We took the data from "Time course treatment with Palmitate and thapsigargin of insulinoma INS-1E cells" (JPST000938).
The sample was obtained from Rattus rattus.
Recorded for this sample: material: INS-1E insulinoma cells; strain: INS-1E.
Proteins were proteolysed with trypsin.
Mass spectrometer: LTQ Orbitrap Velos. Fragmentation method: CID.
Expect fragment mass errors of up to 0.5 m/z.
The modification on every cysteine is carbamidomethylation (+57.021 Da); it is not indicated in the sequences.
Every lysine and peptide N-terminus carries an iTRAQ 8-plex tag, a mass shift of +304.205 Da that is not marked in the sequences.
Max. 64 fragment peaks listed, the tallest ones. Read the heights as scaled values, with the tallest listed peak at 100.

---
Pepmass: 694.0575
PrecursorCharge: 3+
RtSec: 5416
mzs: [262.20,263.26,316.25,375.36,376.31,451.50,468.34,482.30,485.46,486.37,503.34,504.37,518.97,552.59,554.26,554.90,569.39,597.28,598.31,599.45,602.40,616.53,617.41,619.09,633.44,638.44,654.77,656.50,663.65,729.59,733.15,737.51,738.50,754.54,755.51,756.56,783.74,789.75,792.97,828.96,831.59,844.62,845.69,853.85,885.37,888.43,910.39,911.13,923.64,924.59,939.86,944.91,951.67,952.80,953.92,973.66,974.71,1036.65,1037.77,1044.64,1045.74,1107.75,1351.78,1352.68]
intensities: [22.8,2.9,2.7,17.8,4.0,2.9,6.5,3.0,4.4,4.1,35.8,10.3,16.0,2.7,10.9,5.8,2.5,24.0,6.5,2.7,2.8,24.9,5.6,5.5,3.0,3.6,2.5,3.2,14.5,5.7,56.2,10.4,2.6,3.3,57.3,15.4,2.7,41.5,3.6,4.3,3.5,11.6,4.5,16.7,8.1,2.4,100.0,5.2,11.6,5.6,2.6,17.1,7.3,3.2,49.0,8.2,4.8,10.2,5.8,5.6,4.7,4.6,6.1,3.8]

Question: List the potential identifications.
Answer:
1) YTSVPALAEDILQLSR: very strong

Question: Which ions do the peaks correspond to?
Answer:
  262.20 y2+
  375.36 y3+
  376.31 y3+ 13C
  468.34 b1+
  485.46 y4-H2O+
  503.34 y4+
  504.37 y4+ 13C
  518.97 b7++
  554.26 b8++
  569.39 b2+
  616.53 y5+
  617.41 y5+ 13C
  619.09 b9++
  638.44 b3-H2O+
  656.50 b3+
  663.65 y12++
  729.59 y6+
  733.15 b11++
  737.51 b4-H2O+
  738.50 b4-H2O+ 13C
  755.51 b4+
  789.75 b12++
  844.62 y7+
  845.69 y7+ 13C
  853.85 b13++
  910.39 b14++
  923.64 b6+
  924.59 b6+ 13C
  944.91 b15-H2O++
  953.92 b15++
  973.66 y8+
  974.71 y8+ 13C
  1036.65 b7+
  1037.77 b7+ 13C
  1044.64 y9+
  1045.74 y9+ 13C
  1107.75 b8+
  1351.78 b10+
  1352.68 b10+ 13C

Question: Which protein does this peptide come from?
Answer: Mitoguardin 2 (Miga2, A6JTY1, Rattus norvegicus), residues 543 to 558.

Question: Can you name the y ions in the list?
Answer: y2, y3, y4, y5, y6, y7, y8, y9 and y12.

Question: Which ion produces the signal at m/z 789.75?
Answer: The signal at m/z 789.75 corresponds to b12++, namely the first 12 residues (YTSVPALAEDIL), charge 2+.